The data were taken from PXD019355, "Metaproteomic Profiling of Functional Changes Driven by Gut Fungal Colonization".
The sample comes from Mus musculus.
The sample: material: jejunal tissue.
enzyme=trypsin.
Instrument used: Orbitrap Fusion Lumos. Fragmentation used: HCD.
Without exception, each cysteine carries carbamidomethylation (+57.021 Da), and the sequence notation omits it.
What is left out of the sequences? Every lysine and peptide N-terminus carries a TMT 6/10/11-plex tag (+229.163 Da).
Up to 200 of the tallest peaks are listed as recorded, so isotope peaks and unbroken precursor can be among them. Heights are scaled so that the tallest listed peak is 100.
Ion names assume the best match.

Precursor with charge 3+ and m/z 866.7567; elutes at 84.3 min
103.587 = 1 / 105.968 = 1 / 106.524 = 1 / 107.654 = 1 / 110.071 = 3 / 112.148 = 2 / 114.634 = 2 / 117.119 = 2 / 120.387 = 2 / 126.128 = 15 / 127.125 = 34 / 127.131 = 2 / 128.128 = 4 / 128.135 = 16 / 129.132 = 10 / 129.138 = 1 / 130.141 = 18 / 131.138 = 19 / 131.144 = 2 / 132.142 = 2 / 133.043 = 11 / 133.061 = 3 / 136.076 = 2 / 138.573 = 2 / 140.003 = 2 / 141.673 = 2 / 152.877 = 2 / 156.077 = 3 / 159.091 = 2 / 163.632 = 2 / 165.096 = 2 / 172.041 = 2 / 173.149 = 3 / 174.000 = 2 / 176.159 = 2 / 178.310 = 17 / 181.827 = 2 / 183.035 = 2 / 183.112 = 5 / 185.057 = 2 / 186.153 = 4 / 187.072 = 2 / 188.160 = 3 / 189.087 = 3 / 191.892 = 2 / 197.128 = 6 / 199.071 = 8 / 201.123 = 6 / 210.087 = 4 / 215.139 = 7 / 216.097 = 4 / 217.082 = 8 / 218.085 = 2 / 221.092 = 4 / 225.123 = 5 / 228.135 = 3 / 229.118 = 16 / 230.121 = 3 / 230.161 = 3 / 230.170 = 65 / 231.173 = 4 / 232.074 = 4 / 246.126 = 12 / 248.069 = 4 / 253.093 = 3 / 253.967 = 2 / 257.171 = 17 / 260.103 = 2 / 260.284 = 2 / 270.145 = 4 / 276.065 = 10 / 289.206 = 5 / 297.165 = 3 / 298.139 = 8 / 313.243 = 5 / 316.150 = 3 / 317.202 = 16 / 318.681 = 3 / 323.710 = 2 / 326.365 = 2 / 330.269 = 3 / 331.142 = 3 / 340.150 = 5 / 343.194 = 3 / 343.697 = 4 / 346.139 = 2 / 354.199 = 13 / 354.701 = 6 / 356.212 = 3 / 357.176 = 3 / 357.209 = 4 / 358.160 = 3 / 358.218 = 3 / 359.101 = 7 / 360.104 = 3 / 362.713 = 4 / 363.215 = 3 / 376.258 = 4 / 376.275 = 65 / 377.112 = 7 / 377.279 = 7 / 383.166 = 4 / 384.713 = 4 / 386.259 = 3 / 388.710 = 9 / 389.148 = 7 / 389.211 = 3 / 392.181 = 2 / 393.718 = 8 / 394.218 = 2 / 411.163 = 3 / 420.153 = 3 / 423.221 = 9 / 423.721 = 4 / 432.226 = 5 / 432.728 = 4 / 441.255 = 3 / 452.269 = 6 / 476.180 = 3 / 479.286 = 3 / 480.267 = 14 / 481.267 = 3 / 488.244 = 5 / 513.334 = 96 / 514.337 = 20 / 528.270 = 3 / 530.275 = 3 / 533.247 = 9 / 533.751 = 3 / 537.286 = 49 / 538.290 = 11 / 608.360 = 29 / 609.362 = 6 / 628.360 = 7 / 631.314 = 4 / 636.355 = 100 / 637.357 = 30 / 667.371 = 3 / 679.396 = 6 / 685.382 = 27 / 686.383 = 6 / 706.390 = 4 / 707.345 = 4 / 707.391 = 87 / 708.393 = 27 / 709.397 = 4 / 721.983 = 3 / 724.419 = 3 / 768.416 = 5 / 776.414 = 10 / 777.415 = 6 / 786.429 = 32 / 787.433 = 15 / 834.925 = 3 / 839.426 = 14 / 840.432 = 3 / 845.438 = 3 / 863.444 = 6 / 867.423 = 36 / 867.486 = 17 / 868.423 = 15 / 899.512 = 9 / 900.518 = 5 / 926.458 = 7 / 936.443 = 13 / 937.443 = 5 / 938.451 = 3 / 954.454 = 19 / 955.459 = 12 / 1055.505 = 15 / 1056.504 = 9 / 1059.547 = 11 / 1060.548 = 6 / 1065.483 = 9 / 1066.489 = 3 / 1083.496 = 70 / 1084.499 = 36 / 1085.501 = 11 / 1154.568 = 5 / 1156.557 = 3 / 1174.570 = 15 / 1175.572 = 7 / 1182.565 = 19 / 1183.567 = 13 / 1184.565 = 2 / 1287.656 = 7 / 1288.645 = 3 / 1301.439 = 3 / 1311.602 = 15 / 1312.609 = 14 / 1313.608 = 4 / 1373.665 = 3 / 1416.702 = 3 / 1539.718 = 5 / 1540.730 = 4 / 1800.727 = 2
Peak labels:
376.275,y1
513.334,y2
257.171,y2^2
628.360,y3
685.382,y4
343.194,y4^2
786.429,y5
393.718,y5^2
899.512,y6
1059.547,y7
530.275,y7^2
1174.570,y8
1287.656,y9
1416.702,y10
317.202,b1
480.267,b2
537.286,b3
636.355,b4
707.391,b5
954.454,b7
1083.496,b8
1182.565,b9
1311.602,b10
1539.718,b12
667.371,y4-H2O
768.416,y5-H2O
384.713,y5-H2O^2
441.255,y6-H2O^2
1156.557,y8-H2O
936.443,b7-H2O
1065.483,b8-H2O
289.206,a1
452.269,a2
608.360,a4
679.396,a5
926.458,a7
1055.505,a8
1154.568,a9
189.087,SE-CO internal
197.128,LT-H2O internal
199.071,SE-H2O internal
201.123,EV-CO internal
215.139,LT internal
217.082,SE internal
221.092,YG internal
228.135,GVA internal
229.118,EV internal
232.074,AC internal
248.069,CS internal
253.093,DH internal
276.065,DC internal
298.139,SEV-H2O internal
316.150,SEV internal
331.142,VAC internal
340.150,EVE-H2O internal
358.160,EVE internal
359.101,CSE-H2O internal
377.112,CSE internal
389.148,IDC internal
411.163,TGDH internal
476.180,CSEV internal
110.071,immonium H
133.043,immonium C(cam)
136.076,immonium Y
230.170,tag ion
126.128,tag reporter
127.125,tag reporter
127.131,tag reporter
128.128,tag reporter
128.135,tag reporter
129.132,tag reporter
129.138,tag reporter
130.141,tag reporter
131.138,tag reporter
131.144,tag reporter
132.142,tag reporter 13C
218.085,SE internal 13C
230.121,EV internal 13C
231.173,tag ion 13C
360.104,CSE-H2O internal 13C
377.279,y1 13C
394.218,y5^2 13C
481.267,b2 13C
514.337,y2 13C
538.290,b3 13C
609.362,a4 13C
637.357,b4 13C
686.383,y4 13C
708.393,b5 13C
709.397,b5 13C2
787.433,y5 13C
900.518,y6 13C
937.443,b7-H2O 13C
938.451,b7-H2O 13C2
955.459,b7 13C
1056.504,a8 13C
1060.548,y7 13C
1066.489,b8-H2O 13C
1084.499,b8 13C
1085.501,b8 13C2
1175.572,y8 13C
1183.567,b9 13C
1184.565,b9 13C2
1312.609,b10 13C
1313.608,b10 13C2
1540.730,b12 13C
Putative peptide: SYGVACSEVEIDCLTGDHK (99%)
Modified residues: only the fixed ones | Elemental formula: C104[13C]8H178N26[15N]2O38S2 | Monoisotopic mass: 2597.2507 Da | Backbone bonds with an ion: 17 of 18 | Source protein: Xanthine dehydrogenase/oxidase (Xdh, Q00519) | Protein's organism: Mus musculus | Precursor neutral mass: 2597.248 Da | Stretches of unproven order: C6-S7